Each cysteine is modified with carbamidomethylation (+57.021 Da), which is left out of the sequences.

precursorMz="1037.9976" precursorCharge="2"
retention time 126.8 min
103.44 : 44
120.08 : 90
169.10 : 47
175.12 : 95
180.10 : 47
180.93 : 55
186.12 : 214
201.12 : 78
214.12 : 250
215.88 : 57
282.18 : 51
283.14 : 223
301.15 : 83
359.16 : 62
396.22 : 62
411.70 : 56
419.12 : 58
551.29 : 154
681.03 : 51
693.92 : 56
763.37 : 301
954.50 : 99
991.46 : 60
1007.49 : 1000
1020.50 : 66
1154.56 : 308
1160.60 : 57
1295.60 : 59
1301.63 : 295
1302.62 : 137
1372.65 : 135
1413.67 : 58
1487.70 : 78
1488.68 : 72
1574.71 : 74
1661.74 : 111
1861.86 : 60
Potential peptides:
- NVSLSSDAFFPFPDNVYR (high)
Mods: none
Molecular formula: C96H135N23O29
Calculated monoisotopic mass: 2073.9796 Da
Bond coverage: 9 of 17
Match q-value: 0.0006
Measured neutral mass: 2073.981 Da
Fragment ions: 120.08: immonium F, 175.12: y_1, 186.12: a_2, 201.12: int(SL), 214.12: b_2, 283.14: b_3-H2O, 301.15: b_3, 396.22: b_4-H2O, 551.29: y_4, 763.37: y_6, 1007.49: y_8, 1154.56: y_9, 1295.60: b_12-NH3, 1301.63: y_10, 1487.70: y_12, 1861.86: y_16

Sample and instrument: Protease for the digest: trypsin. Ion dissociation was performed by HCD.